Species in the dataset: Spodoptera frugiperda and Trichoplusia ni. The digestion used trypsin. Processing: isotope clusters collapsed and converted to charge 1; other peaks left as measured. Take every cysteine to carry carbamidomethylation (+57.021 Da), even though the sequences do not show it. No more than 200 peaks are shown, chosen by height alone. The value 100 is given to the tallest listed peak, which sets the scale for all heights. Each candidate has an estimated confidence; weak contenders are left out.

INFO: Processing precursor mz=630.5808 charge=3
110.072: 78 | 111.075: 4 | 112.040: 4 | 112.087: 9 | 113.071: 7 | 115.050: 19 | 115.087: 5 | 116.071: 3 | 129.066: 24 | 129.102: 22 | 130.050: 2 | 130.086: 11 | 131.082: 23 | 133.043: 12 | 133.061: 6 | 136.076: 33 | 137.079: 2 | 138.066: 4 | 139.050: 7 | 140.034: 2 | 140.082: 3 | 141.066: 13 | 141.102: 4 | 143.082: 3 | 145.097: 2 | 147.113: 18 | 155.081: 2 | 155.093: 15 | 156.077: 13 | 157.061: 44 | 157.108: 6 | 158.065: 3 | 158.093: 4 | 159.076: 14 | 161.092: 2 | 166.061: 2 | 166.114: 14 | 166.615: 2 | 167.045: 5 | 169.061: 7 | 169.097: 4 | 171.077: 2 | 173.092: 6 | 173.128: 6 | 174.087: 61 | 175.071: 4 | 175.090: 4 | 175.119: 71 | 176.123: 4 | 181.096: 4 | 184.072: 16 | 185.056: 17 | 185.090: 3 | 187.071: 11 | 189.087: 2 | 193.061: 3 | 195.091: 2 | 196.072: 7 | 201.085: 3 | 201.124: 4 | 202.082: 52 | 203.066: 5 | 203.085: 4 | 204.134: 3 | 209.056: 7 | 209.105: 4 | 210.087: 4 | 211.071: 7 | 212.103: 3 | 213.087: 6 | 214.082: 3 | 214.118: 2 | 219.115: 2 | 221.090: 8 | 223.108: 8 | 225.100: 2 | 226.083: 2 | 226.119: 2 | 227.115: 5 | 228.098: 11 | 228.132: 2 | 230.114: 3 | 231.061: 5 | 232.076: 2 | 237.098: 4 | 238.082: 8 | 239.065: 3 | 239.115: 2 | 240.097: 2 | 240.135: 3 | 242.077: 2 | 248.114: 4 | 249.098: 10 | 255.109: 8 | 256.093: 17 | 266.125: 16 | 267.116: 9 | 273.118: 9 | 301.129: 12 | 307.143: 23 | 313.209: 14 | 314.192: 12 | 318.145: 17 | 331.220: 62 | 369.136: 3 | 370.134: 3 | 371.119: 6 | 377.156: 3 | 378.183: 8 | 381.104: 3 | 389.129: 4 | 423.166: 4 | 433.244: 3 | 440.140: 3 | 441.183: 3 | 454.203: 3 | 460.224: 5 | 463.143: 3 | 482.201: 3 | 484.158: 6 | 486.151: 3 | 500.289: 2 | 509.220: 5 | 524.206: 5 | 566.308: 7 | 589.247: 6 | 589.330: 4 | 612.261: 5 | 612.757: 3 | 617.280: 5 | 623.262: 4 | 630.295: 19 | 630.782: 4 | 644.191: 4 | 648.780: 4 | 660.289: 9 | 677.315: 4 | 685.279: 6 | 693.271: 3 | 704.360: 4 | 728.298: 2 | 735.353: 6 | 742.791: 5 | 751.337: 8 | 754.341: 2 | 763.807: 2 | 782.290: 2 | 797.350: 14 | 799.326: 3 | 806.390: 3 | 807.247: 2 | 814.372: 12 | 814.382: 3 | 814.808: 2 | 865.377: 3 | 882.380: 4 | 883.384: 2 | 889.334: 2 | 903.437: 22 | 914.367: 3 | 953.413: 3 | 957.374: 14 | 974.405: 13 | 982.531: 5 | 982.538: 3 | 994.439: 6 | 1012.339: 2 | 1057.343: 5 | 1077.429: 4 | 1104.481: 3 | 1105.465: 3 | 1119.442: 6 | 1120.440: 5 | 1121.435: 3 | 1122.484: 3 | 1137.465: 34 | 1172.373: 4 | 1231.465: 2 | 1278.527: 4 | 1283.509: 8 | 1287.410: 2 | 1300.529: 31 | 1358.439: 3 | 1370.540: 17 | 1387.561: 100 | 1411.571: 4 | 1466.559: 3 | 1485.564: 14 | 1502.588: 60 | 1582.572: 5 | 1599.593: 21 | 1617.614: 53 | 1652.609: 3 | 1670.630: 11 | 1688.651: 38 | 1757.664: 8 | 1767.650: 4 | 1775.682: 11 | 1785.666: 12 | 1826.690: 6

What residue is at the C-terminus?
That is arginine (R).

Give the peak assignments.
imm. H = 110.072, imm. H M+1 = 111.075, imm. R-NH3 = 112.087, internal SA-CO = 131.082, imm. C(cam) = 133.043, imm. Y = 136.076, imm. Y M+1 = 137.079, internal SA-H2O = 141.066, y1-H2O = 157.108, y1-NH3 = 158.093, internal SA = 159.076, y2²⁺ = 166.114, y2²⁺ M+1 = 166.615, a2 = 174.087, internal N(deam)S-CO = 175.071, a2 M+1 = 175.090, y1 = 175.119, y1 M+1 = 176.123, b2-H2O = 184.072, b2-NH3 = 185.056, internal AD = 187.071, b2 = 202.082, internal N(deam)S = 203.066, b2 M+1 = 203.085, internal HA = 209.105, internal DN(deam) = 231.061, internal AC = 232.076, b3-H2O = 255.109, b3-NH3 = 256.093, b3 = 273.118, y2-H2O = 313.209, y2-NH3 = 314.192, y2 = 331.220, internal CHA = 369.136, b4-H2O = 370.134, b4-NH3 = 371.119, internal SADN(deam) = 389.129, internal HACD = 484.158, b5-NH3 = 486.151, y4-NH3 = 589.247, y5-NH3 = 660.289, y5 = 677.315, y10-H2O²⁺ = 685.279, y11-H2O²⁺ = 742.791, y6-NH3 = 797.350, y6 = 814.372, y7-NH3 = 957.374, y7 = 974.405, y8 = 1137.465, y9-NH3 = 1283.509, y9 = 1300.529, y10-NH3 = 1370.540, y10 = 1387.561, y11-NH3 = 1485.564, y11 = 1502.588, y12-H2O = 1599.593, y12 = 1617.614, y13-H2O = 1670.630, y13 = 1688.651, y14-H2O = 1757.664, y14 = 1775.682

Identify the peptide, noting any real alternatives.
NSADN(deam)SYYCHACDRR [0.99]

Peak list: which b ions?
b2 and b3.

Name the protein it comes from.
Uncharacterized protein LOC118270264 (LOC118270264, A0A9R0D6B1, Spodoptera frugiperda), residues 472 to 486; number of other genes with the same peptide: 1.

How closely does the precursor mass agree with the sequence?
Calculation gives m/z 630.5812, hence an error of -0.6 ppm.

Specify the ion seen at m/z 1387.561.
The peak at m/z 1387.561 is the ion y10, which here means the last 10 residues (SYYCHACDRR), charge 1+.